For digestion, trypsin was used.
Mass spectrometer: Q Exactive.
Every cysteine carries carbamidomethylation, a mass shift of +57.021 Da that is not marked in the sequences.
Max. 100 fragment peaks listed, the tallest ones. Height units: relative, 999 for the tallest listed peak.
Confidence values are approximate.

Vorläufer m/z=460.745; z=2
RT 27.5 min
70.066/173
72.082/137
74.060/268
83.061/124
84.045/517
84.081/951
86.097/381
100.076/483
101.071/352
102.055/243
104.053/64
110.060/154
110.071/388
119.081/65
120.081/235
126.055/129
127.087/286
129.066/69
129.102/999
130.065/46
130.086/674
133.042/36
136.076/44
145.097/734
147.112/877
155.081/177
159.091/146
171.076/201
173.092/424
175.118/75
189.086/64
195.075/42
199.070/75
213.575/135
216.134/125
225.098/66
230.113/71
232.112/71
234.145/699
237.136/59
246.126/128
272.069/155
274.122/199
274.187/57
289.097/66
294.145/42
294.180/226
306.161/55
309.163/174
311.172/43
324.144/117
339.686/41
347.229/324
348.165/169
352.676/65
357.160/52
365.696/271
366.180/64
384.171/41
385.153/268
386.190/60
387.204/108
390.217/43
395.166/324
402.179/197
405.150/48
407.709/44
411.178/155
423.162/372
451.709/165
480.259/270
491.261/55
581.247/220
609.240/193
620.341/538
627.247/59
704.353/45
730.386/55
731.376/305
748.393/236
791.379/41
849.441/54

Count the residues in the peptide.
Number of residues: 8.

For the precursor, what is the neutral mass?
Neutral mass: 919.475 Da; formula: (m/z − 1.00728) × 2.

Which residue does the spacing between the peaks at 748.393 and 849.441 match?
The difference is 101.048, which corresponds to threonine (T), residue mass 101.048.

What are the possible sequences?
ATQCLLSK (prob. 99%)

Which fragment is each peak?
74.06	imm. T
84.05	imm. Q-NH3
84.08	imm. K-NH3
86.10	imm. L/I
101.07	imm. Q
129.10	y1-H2O
130.09	y1-NH3
133.04	imm. C(cam)
145.10	a2
147.11	y1
155.08	b2-H2O
173.09	b2
216.13	y2-H2O
234.15	y2
347.23	y3
365.70	y6-H2O²⁺
387.20	internal CLL
402.18	internal QCL
620.34	y5
730.39	y6-H2O
731.38	y6-NH3
748.39	y6
849.44	y7
Apparently also in the isolation window: ESSHWFK/2 at m/z 460.71, with y2 294.18, y3 480.26, b5 627.25, y5 704.35, y6 791.38